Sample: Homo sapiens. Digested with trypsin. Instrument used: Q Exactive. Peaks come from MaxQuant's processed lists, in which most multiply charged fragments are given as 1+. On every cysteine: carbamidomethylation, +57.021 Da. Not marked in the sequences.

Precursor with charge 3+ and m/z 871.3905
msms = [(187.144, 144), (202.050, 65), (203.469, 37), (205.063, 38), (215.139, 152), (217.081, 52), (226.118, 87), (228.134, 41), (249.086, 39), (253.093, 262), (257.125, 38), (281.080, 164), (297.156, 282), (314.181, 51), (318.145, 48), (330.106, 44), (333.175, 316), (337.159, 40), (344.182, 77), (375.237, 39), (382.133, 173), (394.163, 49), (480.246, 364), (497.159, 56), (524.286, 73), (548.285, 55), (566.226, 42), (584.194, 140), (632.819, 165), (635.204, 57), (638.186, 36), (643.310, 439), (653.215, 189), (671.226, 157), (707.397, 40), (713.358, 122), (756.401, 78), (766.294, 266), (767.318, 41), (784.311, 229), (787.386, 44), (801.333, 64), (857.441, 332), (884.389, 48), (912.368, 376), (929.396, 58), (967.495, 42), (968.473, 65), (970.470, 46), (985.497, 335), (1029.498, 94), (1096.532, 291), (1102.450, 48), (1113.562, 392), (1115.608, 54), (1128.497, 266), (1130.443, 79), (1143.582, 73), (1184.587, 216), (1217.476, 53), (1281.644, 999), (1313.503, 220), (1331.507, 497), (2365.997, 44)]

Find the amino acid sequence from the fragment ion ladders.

Converting the precursor at m/z 871.3905 (3+) to neutral mass gives 2611.150 Da.

The y-ion series, read from the C-terminus, with a start of 19.018 (water plus a proton):
y ion 333.175: +314.157 = a gap that could be K + W, or Q + W
y ion 480.246: +147.071 = F
y ion 643.310: +163.064 = Y
y ion 756.401: +113.091 = L/I
y ion 857.441: +101.040 = T
y ion 985.497: +128.056 = Q
y ion 1113.562: +128.065 = Q
y ion 1184.587: +71.025 = A
y ion 1281.644: +97.057 = P
Between the last y ion and the whole peptide (MH+): 1330.51 = a gap of unknown composition

b ladder, read from the N-terminal end, beginning with a proton (1.007):
b2 253.093: +252.086 = a gap that could be D + H
b3 382.133: +129.040 = E
b4 497.159: +115.026 = D
b5 584.194: +87.035 = S
b6 671.226: +87.032 = S
b7 784.311: +113.085 = L/I
b8 912.368: +128.057 = Q
b ion 1130.443: +218.075 = a gap that could be A + M(+15.99), or M + S
b ion 1217.476: +87.033 = S
b ion 1331.507: +114.031 = N

Reading, N- to C-terminus: {252.086}EDSSLQ{218.075}SNPAQQTLYF{314.157} (unresolved stretches are given as masses). Leu and Ile weigh the same, so both are written L.

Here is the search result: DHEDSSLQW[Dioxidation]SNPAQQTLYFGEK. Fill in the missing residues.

- DH: calculated 252.086, observed 252.086
- W[Dioxidation]: calculated 218.069, observed 218.075
- GEK: calculated 314.159, observed 314.157
Whole peptide: calculated 2611.146 Da, measured 2611.150.

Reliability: 0.90
Annotation:
333.175,y(3) +GEK
480.246,y(4) +F
643.310,y(5) +Y
756.401,y(6) +L
857.441,y(7) +T
985.497,y(8) +Q
1113.562,y(9) +Q
1184.587,y(10) +A
1281.644,y(11) +P
253.093,b(2) +DH
382.133,b(3) +E
497.159,b(4) +D
249.086,b(4)²⁺
584.194,b(5) +S
671.226,b(6) +S
784.311,b(7) +L
912.368,b(8) +Q
1130.443,b(9) +W[Dioxidation]
1217.476,b(10) +S
1331.507,b(11) +N
967.495,y(8)-H2O
968.473,y(8)-NH3
1096.532,y(9)-NH3
548.285,y(9)-H2O²⁺
632.819,y(11)-NH3²⁺
653.215,b(6)-H2O
766.294,b(7)-H2O
1313.503,b(11)-H2O
1102.450,a(9)
187.144,int(TL-CO)
215.139,int(TL)
257.125,int(QQ)
297.156,int(PAQ)